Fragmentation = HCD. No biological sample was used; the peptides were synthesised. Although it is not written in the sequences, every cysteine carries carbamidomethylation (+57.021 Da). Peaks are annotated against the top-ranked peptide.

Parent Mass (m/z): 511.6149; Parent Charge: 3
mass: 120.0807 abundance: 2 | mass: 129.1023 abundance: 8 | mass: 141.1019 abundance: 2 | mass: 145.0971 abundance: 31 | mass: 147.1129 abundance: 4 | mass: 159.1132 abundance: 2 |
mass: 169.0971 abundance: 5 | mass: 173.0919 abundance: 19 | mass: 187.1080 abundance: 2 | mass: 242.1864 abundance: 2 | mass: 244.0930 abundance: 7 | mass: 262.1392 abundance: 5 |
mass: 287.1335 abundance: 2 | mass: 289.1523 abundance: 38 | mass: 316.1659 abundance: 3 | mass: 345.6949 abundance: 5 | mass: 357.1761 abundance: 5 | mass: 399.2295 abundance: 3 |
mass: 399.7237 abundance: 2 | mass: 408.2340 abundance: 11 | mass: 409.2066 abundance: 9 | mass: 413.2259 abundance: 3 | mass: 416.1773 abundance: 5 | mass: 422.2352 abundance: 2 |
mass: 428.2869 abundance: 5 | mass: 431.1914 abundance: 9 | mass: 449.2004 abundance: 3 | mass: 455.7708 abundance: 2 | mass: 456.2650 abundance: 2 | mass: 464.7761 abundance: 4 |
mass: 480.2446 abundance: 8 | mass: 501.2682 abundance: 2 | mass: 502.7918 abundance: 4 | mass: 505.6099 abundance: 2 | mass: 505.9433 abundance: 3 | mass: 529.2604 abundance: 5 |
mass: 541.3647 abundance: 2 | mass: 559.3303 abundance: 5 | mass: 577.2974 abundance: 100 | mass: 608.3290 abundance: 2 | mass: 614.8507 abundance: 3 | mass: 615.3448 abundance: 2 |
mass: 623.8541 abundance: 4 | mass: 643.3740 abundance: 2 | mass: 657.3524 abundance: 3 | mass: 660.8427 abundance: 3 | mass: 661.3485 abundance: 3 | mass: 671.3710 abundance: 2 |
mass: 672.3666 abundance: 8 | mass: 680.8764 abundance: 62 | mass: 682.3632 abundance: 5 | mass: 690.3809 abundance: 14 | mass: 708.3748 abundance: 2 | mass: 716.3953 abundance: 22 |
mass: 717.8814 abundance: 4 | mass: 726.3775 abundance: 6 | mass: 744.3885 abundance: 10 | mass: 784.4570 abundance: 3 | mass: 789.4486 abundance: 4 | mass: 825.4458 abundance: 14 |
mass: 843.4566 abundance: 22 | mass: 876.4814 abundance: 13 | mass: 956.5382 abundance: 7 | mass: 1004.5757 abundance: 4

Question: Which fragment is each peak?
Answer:
- 120.0807: immonium F
- 129.1023: y1-18
- 141.1019: int PA-28
- 145.0971: a2
- 147.1129: y1
- 159.1132: int SV-28
- 169.0971: int PA
- 173.0919: b2
- 187.1080: int SV
- 242.1864: int LK
- 244.0930: int NE
- 262.1392: y2
- 287.1335: b3
- 289.1523: y5^2
- 316.1659: int PAF
- 345.6949: y6^2
- 357.1761: int NEL
- 409.2066: y3
- 413.2259: b8-18^2
- 416.1773: b4
- 422.2352: b8^2
- 428.2869: int LKSV
- 431.1914: int PAFD
- 480.2446: y4
- 501.2682: a5
- 502.7918: y9^2
- 505.6099: prec-18^3
- 505.9433: prec-17^3
- 529.2604: b5
- 559.3303: y10^2
- 577.2974: y5
- 614.8507: y11-18^2
- 615.3448: y11-17^2
- 623.8541: y11^2
- 657.3524: b6
- 672.3666: y6-18
- 680.8764: y12^2
- 690.3809: y6
- 716.3953: y13^2
- 726.3775: b7-18
- 744.3885: b7
- 789.4486: y7
- 825.4458: b8-18
- 843.4566: b8
- 876.4814: y8
- 956.5382: b9
- 1004.5757: y9

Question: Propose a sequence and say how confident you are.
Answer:
1. TANELKSVLPAFDK (99%)

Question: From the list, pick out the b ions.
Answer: b2, b3, b4, b5, b6, b7, b8 and b9.

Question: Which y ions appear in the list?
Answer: y1, y2, y3, y4, y5, y6, y7, y8, y9, y10, y11, y12 and y13.